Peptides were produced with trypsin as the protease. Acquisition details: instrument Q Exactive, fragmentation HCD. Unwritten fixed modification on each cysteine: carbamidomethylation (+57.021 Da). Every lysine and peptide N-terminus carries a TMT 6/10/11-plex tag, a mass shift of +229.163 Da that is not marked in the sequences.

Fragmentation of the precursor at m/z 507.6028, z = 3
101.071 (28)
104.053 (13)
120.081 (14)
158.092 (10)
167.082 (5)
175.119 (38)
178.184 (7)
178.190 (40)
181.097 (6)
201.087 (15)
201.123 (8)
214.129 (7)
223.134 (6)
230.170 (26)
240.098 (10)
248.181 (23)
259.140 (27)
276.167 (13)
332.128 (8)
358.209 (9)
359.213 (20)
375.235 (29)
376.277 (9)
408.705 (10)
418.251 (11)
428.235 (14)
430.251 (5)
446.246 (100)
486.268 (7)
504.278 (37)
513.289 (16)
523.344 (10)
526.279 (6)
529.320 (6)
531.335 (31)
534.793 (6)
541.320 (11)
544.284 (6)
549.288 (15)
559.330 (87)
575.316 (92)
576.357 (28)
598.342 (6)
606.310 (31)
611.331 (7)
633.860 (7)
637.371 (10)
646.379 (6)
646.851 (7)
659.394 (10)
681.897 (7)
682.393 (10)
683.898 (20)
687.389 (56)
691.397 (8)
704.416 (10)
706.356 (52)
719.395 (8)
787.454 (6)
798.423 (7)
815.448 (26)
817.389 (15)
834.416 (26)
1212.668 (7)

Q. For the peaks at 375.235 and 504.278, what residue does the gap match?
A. A residue mass of 129.043, that of glutamate (E), matches the observed gap of 129.043.

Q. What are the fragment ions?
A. 175.119 (y1) | 276.167 (y2) | 375.235 (y3) | 504.278 (y4) | 575.316 (y5) | 706.356 (y6) | 834.416 (y7) | 359.213 (b1) | 446.246 (b2) | 559.330 (b3) | 687.389 (b4) | 815.448 (b5) | 158.092 (y1-NH3) | 259.140 (y2-NH3) | 358.209 (y3-NH3) | 486.268 (y4-H2O) | 817.389 (y7-NH3) | 408.705 (y7-H2O 2+) | 428.235 (b2-H2O) | 541.320 (b3-H2O) | 798.423 (b5-NH3) | 418.251 (a2) | 531.335 (a3) | 659.394 (a4) | 787.454 (a5) | 201.087 (AE internal) | 201.123 (SL internal) | 332.128 (MAE internal) | 101.071 (imm(Q)) | 104.053 (imm(M)) | 230.170 (whole tag)

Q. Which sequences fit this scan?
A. ESLQQMAEVTR
Probability: 0.99

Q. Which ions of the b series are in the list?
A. b1, b2, b3, b4 and b5.